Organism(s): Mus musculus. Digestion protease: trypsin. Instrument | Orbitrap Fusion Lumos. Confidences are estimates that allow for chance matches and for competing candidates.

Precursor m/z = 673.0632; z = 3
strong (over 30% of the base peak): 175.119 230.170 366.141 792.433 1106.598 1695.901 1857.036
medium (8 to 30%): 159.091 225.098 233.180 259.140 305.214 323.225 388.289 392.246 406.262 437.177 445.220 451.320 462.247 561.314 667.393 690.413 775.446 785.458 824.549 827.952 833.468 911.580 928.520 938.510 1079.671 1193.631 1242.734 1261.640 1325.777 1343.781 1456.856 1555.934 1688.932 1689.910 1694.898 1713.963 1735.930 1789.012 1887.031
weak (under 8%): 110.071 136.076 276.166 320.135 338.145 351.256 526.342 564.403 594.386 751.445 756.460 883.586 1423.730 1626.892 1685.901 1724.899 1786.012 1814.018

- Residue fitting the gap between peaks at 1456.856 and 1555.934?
  The residue matching the gap of 99.078 is valine (V), residue mass 99.068.

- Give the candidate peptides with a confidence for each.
  - (+304.21)-SK(+304.21)SPAYTLVWTR (0.99)

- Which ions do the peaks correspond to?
  136.08 [imm. Y]; 159.09 [imm. W]; 175.12 [y(1)]; 259.14 [y(2)-NH3]; 276.17 [y(2)]; 305.21 [tag ion]; 392.25 [b(1)]; 445.22 [y(3)-NH3]; 462.25 [y(3)]; 561.31 [y(4)]; 667.39 [precursor-NH3^3+]; 775.45 [y(6)]; 824.55 [b(2)]; 883.59 [a(3)]; 911.58 [b(3)]; 938.51 [y(7)]; 1079.67 [b(5)]; 1106.60 [y(9)]; 1193.63 [y(10)]; 1242.73 [b(6)]; 1325.78 [b(7)-H2O]; 1343.78 [b(7)]; 1456.86 [b(8)]; 1555.93 [b(9)]